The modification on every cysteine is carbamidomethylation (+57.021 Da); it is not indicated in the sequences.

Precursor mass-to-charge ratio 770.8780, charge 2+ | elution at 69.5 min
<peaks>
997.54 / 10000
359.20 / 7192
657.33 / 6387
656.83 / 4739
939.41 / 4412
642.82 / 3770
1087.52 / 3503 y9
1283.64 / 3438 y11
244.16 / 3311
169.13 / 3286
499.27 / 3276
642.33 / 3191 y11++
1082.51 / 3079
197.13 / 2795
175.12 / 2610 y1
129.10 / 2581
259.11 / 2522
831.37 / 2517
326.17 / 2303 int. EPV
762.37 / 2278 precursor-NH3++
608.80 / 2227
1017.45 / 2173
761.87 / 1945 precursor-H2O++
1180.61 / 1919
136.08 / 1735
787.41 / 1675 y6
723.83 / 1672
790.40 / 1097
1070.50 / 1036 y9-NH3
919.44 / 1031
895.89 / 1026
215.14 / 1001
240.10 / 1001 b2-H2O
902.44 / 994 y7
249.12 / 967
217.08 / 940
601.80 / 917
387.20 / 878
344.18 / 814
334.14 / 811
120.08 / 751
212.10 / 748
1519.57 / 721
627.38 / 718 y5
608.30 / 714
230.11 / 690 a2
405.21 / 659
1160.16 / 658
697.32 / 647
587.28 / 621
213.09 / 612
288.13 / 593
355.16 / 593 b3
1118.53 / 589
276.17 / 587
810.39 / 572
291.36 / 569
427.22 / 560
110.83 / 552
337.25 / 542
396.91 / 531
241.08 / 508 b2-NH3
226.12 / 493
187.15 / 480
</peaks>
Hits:
1) QEPVGQDCPELLR	very high
Modified residues: only the fixed ones
Molecular formula: C64H105N19O23S
Precursor error: +4.1 ppm
Intensity explained: 22%
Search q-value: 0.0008
Neutral mass: 1539.741 Da

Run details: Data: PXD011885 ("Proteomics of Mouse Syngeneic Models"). The sample was obtained from Mus musculus. Recorded for this sample: strain: MC38; tumor type: colorectal cancer; extract: membrane-enriched fraction. The proteins were cleaved with trypsin. Instrument: Q Exactive; fragmentation: HCD.